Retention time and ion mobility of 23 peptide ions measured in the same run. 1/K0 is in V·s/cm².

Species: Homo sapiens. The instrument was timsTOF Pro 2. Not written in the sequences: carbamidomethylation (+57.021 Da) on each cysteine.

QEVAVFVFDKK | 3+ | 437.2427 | 60.5 min | 0.784
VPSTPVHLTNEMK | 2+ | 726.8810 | 48.6 min | 1.039
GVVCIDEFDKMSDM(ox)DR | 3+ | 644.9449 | 65.6 min | 0.901
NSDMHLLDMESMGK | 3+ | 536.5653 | 63.5 min | 0.808
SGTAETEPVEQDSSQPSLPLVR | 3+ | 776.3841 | 66.5 min | 1.012
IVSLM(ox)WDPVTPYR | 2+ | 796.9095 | 81.0 min | 1.050
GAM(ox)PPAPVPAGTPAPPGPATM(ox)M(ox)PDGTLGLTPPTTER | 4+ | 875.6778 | 75.7 min | 1.174
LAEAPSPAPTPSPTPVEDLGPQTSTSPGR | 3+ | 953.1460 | 67.5 min | 1.032
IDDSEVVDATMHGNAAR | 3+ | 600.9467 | 54.8 min | 0.920
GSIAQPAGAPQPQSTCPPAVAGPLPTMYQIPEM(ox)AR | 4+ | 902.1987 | 82.9 min | 1.116
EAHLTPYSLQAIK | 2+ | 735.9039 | 58.9 min | 1.037
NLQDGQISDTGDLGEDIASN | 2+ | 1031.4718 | 72.8 min | 1.186
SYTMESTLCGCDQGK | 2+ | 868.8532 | 50.1 min | 1.080
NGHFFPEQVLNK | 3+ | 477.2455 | 57.5 min | 0.773
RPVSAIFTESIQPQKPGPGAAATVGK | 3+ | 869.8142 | 60.0 min | 1.043
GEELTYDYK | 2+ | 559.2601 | 44.6 min | 0.906
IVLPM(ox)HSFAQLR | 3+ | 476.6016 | 60.4 min | 0.820
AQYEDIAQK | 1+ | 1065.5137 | 35.6 min | 1.378
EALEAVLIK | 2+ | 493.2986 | 64.6 min | 0.865
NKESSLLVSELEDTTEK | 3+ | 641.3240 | 66.2 min | 0.879
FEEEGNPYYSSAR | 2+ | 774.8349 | 45.8 min | 1.032
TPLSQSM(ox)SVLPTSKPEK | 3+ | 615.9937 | 48.2 min | 0.931
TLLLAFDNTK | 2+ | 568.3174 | 71.4 min | 0.925